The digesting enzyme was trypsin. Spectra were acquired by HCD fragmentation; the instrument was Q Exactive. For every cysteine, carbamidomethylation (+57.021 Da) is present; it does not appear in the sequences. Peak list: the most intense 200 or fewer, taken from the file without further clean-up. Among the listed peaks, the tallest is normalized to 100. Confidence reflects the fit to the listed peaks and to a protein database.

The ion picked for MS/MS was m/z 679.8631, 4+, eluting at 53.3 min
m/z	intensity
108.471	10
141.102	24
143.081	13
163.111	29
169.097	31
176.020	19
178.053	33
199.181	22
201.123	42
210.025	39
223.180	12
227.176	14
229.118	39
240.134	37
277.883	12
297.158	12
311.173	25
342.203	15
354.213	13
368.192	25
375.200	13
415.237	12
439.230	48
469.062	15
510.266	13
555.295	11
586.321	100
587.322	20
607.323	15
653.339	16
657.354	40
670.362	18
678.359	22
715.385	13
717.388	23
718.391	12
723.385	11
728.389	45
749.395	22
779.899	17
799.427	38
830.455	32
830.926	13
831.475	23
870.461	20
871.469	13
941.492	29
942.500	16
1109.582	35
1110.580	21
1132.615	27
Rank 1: DLITNIGSGVGAAPAAGAAPAAAAAAPAAEAK [90%]
Chemical formula: C117H194N34O40
Monoisotopic mass: 2715.4192 Da
Mass error: +1.5 ppm
Backbone bonds with an ion: 10 of 31
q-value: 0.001
Order not fixed by the main ion series: D1-L2, T4-I6, G7-A19, P20-A21, P27-K32
Assigned peaks:
mz,ion
586.321,y6
657.354,y7
728.389,y8
799.427,y9
870.461,y10
941.492,y11
1109.582,y13
555.295,y13++
229.118,b2
342.203,b3
670.362,b6
653.339,b6-NH3
201.123,a2
240.134,internal AAP
368.192,internal PAAGA
439.230,internal PAAGAA
587.322,y6 M+1
871.469,y10 M+1
942.500,y11 M+1
1110.580,y13 M+1